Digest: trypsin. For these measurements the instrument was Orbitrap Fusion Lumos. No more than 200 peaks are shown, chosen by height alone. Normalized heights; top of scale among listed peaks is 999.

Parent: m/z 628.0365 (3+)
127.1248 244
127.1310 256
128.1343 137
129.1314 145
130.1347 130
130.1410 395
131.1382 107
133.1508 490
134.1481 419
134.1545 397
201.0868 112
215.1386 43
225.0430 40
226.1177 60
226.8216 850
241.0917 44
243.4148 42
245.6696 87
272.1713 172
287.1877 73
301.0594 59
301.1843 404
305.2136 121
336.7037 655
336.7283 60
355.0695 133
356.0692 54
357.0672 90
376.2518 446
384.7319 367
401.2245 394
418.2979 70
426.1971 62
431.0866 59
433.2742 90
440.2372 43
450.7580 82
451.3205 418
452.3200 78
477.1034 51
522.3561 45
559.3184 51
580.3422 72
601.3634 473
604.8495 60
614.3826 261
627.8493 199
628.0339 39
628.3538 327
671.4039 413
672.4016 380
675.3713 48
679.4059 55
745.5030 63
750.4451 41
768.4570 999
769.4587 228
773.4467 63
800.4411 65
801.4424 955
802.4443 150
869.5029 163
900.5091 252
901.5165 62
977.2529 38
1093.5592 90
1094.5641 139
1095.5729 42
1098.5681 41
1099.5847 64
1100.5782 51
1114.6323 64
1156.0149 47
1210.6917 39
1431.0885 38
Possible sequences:
  (tmtpro)-APQAEVLTPGYK(tmtpro) (0.99)
Modifications: a TMTpro tag on the N-terminus and a TMTpro tag on K12
Monoisotopic mass: 1881.0857 Da
Mass error: +1.0 ppm
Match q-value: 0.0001
Neutral mass: 1881.088 Da
Order not shown by the fragments: P2-Q3
Fragment annotation:
- 768.4570: y4
- 801.4424: b5
- 133.1508: tag reporter
- 601.3634: b3
- 376.2518: b1
- 134.1481: tag reporter
- 451.3205: y1
- 671.4039: y3
- 134.1545: tag reporter
- 130.1410: tag reporter
- 384.7319: y4++
- 614.3826: y2
- 127.1310: tag reporter
- 900.5091: b6
- 127.1248: tag reporter
- 769.4587: y4 isotope
- 869.5029: y5
- 802.4443: b5 isotope
- 129.1314: tag reporter
- 128.1343: tag reporter
- 130.1347: tag reporter
- 305.2136: tag ion
- 201.0868: internal AE
- 131.1382: tag reporter
- 452.3200: y1 isotope
- 1114.6323: b8
- 773.4467: a5
- 426.1971: internal PQAE
- 901.5165: b6 isotope
- 226.1177: internal PQ
- 215.1386: internal LT
- 750.4451: y4-H2O
- 628.0339: p+++
- 1210.6917: y8